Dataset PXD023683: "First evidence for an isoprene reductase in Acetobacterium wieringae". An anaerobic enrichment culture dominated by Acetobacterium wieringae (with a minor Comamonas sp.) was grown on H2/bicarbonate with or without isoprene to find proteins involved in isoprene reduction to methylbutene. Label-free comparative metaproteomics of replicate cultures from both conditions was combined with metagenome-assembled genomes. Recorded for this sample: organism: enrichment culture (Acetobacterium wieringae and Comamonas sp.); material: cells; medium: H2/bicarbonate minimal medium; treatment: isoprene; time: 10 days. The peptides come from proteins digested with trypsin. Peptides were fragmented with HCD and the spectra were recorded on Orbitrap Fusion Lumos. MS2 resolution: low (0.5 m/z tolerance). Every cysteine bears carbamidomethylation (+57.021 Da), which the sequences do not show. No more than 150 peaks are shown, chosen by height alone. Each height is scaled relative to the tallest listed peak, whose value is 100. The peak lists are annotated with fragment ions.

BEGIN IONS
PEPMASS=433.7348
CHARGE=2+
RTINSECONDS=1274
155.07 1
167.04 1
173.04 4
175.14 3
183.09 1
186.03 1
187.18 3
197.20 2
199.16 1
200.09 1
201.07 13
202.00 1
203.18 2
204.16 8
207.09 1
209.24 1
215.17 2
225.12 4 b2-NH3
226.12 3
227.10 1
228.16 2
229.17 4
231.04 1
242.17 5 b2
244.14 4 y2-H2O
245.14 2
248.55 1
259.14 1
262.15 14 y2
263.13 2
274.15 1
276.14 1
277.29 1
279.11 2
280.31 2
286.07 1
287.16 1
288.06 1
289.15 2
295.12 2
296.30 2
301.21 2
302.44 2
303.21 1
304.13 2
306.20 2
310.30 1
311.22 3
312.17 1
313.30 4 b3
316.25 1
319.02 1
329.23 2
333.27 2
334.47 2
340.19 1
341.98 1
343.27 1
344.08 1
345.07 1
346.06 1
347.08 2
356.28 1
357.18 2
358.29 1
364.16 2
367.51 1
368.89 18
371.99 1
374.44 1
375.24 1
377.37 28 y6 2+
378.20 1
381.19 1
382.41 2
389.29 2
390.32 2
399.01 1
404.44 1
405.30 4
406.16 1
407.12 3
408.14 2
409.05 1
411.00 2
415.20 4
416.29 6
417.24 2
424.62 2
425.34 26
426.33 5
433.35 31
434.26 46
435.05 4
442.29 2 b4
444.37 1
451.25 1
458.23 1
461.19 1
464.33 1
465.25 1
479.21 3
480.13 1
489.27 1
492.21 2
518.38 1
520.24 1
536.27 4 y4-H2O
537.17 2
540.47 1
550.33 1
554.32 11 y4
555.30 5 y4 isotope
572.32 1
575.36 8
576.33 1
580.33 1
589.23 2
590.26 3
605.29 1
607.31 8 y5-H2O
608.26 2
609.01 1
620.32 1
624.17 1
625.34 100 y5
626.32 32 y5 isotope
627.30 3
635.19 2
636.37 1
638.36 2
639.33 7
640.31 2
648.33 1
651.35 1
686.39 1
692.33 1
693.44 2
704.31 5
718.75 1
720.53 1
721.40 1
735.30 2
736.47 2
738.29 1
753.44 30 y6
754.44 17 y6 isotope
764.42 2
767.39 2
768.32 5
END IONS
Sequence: LKAEYDK
Assignment confidence: 0.99
Modifications: none
Monoisotopic mass: 865.4545 Da
Share of listed intensity explained: 41%
Bonds covered: 5 of 6
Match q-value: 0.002
Observed mass: 865.455 Da
Residues the ladder does not order: D6-K7